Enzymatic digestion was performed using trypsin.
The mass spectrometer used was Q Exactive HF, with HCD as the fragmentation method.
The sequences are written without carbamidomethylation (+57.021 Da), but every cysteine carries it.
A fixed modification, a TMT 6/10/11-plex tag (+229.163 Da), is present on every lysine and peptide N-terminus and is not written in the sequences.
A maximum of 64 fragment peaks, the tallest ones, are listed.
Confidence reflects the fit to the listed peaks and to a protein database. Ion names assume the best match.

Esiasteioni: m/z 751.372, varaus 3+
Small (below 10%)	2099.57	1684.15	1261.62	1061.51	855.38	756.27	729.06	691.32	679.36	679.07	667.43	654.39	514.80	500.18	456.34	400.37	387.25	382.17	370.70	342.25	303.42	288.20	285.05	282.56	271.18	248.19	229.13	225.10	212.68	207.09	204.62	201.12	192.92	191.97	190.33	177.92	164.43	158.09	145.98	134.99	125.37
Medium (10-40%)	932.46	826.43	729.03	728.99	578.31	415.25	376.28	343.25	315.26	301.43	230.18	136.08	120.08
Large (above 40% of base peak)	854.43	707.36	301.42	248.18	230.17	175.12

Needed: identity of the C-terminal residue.
Arginine, R.

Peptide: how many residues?
Its length is 16 residues.

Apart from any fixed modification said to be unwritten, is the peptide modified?
None.

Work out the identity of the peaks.
175.12 -> y1 +R; 288.20 -> y2 +L; 691.32 -> y5 +NCE; 932.46 -> y7 +IQ; 1061.51 -> y8 +E; 1261.62 -> y10 +SL; 415.25 -> b2 +GQ; 578.31 -> b3 +Y; 707.36 -> b4 +E; 854.43 -> b5 +F; 158.09 -> y1-17; 271.18 -> y2-17; 387.25 -> a2; 679.36 -> a4; 826.43 -> a5; 120.08 -> immonium F; 136.08 -> immonium Y; 230.17 -> tag ion

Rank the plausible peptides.
#1 GQYEFHSLEIQNCELR [0.99]

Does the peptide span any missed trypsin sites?
Zero missed sites.

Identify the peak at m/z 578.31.
The signal at m/z 578.31 is annotated b3: the first 3 residues (GQY), charge 1+.

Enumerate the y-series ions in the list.
y1, y2, y5, y7, y8 and y10.